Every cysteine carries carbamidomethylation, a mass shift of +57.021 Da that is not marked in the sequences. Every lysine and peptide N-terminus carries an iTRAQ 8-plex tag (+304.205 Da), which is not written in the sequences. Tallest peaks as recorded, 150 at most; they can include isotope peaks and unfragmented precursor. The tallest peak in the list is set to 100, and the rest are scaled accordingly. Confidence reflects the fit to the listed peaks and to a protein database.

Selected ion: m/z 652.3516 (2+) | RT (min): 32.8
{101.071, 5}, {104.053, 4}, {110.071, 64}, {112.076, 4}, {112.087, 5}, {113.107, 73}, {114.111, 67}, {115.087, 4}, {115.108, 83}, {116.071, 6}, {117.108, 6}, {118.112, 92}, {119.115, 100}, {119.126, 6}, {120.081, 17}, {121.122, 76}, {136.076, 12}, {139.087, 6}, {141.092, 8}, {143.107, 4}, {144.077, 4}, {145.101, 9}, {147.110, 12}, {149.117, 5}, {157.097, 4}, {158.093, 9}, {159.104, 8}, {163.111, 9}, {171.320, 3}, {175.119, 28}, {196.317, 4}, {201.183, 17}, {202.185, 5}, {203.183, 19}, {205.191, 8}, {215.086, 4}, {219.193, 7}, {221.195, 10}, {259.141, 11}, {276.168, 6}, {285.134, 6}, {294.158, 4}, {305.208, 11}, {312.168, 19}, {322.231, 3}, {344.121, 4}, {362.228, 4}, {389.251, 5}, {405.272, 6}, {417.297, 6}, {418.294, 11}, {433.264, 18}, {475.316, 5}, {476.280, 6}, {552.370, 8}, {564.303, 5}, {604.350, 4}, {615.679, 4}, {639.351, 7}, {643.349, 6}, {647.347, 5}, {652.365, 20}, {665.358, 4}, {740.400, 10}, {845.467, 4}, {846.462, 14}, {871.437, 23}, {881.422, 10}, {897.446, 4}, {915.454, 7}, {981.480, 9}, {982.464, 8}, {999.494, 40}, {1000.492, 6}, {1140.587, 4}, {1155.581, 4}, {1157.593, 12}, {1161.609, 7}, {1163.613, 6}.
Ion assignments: 175.119 = y1 +R; 276.168 = y2 +T; 389.251 = y3 +L; 476.280 = y4 +S; 639.351 = y5 +Y; 740.400 = y6 +T; 871.437 = y7 +M; 433.264 = b1 +Q; 564.303 = b2 +M; 665.358 = b3 +T; 915.454 = b5 +YS; 158.093 = y1-NH3; 259.141 = y2-NH3; 647.347 = b3-H2O; 897.446 = b5-H2O; 405.272 = a1; 643.349 = prec-H2O²⁺; 101.071 = Q immonium; 104.053 = M immonium; 112.087 = R-NH3 immonium; 136.076 = Y immonium; 113.107 = reporter ion; 114.111 = reporter ion; 115.108 = reporter ion; 117.108 = reporter ion; 118.112 = reporter ion; 119.115 = reporter ion; 121.122 = reporter ion
Match: QMTYSLTR (0.99)
Modified residues: only the fixed ones
Calculated mass: 1302.6909 Da
Mass error: -1.7 ppm
Share of listed intensity explained: 59%
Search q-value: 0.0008

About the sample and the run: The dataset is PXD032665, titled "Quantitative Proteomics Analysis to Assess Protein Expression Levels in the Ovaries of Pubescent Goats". The origin of the sample is Capra hircus. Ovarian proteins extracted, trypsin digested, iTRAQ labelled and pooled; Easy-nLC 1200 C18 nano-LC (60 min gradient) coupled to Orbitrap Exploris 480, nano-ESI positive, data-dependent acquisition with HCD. Experimental condition: strain: Anhui white goat; material: ovary; itraq mix: prepubertal and pubertal ovaries. Protein cleavage by trypsin.